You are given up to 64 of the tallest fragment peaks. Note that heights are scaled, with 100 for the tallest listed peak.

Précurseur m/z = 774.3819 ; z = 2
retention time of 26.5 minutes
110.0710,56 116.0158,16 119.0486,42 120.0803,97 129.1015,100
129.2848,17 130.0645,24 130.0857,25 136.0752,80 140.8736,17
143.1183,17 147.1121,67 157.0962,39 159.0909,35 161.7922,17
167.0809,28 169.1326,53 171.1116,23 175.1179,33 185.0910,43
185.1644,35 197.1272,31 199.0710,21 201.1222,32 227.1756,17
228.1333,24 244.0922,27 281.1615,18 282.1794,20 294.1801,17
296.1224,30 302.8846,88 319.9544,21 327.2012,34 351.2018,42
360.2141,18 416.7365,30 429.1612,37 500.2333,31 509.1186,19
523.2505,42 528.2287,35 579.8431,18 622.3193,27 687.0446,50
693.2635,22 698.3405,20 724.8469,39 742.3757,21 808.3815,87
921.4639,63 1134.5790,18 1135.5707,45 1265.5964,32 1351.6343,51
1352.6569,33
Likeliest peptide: VPSEN(+0.98)VLGEVGDGFK 95%
Share of listed intensity explained: 44%; Cleavages seen: 11 of 14; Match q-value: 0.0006; Protein's organism: Mus musculus; Precursor neutral mass: 1546.749 Da
Peak labels: y1-H2O 129.10, immonium F 120.08, y8 808.38, y1 147.11, y9 921.46, a2 169.13, y13 1351.63, y11 1135.57, y3 351.20, y5 523.25, y14++ 724.85, int PSEN(+0.98) 429.16, b5 528.23, b2 197.13, a5 500.23, y6 622.32, y1-NH3 130.09, y2 294.18

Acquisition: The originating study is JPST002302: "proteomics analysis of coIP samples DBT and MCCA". organism=Mus musculus. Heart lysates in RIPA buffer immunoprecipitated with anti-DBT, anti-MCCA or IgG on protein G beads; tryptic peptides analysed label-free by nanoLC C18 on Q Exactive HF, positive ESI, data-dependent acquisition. Sample conditions: genotype: wild type; treatment: anti-DBT antibody pull-down. Protease used: trypsin. The spectra were recorded with HCD fragmentation.